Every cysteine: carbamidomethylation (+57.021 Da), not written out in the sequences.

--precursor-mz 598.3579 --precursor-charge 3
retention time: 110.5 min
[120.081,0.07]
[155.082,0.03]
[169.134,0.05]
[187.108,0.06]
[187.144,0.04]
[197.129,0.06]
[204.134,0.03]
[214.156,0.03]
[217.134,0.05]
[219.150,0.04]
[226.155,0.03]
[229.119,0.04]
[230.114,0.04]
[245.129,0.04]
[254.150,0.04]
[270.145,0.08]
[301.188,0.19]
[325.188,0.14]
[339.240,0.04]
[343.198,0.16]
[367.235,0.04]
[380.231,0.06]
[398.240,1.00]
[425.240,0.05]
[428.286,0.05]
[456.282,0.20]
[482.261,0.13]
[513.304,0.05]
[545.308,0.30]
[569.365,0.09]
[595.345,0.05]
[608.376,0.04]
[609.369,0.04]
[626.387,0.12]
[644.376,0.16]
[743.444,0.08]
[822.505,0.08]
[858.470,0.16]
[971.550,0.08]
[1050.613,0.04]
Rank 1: ITQIIGPVLDVVFPPGK - firm, 99%
Monoisotopic mass: 1792.0499 Da
Precursor mass error: +1.1 ppm
Bond coverage: 12 of 16
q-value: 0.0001
Peak assignments: 204.13 -> y2+; 301.19 -> y3+; 398.24 -> y4+; 545.31 -> y5+; 644.38 -> y6+; 743.44 -> y7+; 858.47 -> y8+; 971.55 -> y9+; 343.20 -> b3+; 456.28 -> b4+; 569.37 -> b5+; 626.39 -> b6+; 822.51 -> b8+; 1050.61 -> b10+; 187.11 -> y2-NH3+; 380.23 -> y4-H2O+; 197.13 -> b2-H2O+; 325.19 -> b3-H2O+; 608.38 -> b6-H2O+; 187.14 -> a2+; 428.29 -> a4+; 155.08 -> internal GP; 217.13 -> internal FP-CO; 229.12 -> internal LD; 230.11 -> internal TQ; 245.13 -> internal FP; 254.15 -> internal GPV; 367.24 -> internal IGPV; 425.24 -> internal PVLD; 120.08 -> imm(F)

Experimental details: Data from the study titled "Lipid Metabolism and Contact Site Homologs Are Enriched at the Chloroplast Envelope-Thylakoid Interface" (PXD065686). Source organism: Lathyrus oleraceus. Sample details: material: chloroplast membrane fraction; extract: sucrose gradient membrane fraction, in-gel tryptic digest. The enzyme used for digestion was trypsin. Acquired on Orbitrap Eclipse.